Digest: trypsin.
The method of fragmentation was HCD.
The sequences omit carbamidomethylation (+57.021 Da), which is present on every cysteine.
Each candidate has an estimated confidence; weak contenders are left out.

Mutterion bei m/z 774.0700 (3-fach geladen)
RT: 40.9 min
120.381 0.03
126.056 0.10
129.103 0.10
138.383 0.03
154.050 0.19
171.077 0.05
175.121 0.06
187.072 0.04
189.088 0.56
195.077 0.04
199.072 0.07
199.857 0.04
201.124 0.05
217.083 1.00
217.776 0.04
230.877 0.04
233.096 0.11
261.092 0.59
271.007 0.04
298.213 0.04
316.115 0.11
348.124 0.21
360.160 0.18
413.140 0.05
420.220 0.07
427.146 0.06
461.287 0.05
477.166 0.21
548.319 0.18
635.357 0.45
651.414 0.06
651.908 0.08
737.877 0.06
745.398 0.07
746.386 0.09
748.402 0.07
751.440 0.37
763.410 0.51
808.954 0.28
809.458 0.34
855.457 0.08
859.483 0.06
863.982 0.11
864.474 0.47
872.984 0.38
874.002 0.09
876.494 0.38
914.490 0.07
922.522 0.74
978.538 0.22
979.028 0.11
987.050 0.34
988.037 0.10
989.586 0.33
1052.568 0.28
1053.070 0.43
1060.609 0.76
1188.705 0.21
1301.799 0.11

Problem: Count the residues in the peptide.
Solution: It has 21 residues.

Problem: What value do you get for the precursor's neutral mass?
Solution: The m/z less the proton mass (1.00728), all multiplied by 3, is 2319.188 Da.

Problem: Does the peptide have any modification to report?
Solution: No modification to report.

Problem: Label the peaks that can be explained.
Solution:
461.287,y_4
548.319,y_5
635.357,y_6
763.410,y_7
876.494,y_8
989.586,y_9
1060.609,y_10
1188.705,y_11
1301.799,y_12
651.414,y_12 2+
751.440,y_14 2+
808.954,y_15 2+
872.984,y_16 2+
922.522,y_17 2+
987.050,y_18 2+
1052.568,y_19 2+
217.083,b_2
348.124,b_3
477.166,b_4
129.103,y_1-H2O
745.398,y_7-H2O
746.386,y_7-NH3
859.483,y_8-NH3
863.982,y_16-H2O 2+
864.474,y_16-NH3 2+
978.538,y_18-NH3 2+
199.072,b_2-H2O
189.088,a_2
187.072,int. DA
233.096,int. EM-CO
261.092,int. EM
298.213,int. ALL
316.115,int. DAE
360.160,int. MEV
809.458,y_15 2+ 13C
1053.070,y_19 2+ 13C

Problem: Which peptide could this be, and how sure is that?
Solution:
#1 SEMEVQDAELKALLQSSASRK: 99%

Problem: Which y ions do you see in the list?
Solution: y4, y5, y6, y7, y8, y9, y10, y11, y12, y14, y15, y16, y17, y18 and y19.

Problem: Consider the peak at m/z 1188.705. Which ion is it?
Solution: m/z 1188.705 corresponds to y_11, i.e. the last 11 residues (KALLQSSASRK), charge 1+.

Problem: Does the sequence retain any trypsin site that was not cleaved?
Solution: The enzyme failed to cut after K11 and R20, giving a count of 2.

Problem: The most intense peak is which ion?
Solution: What appears at m/z 217.083 is b_2, namely the first 2 residues (SE), charge 1+.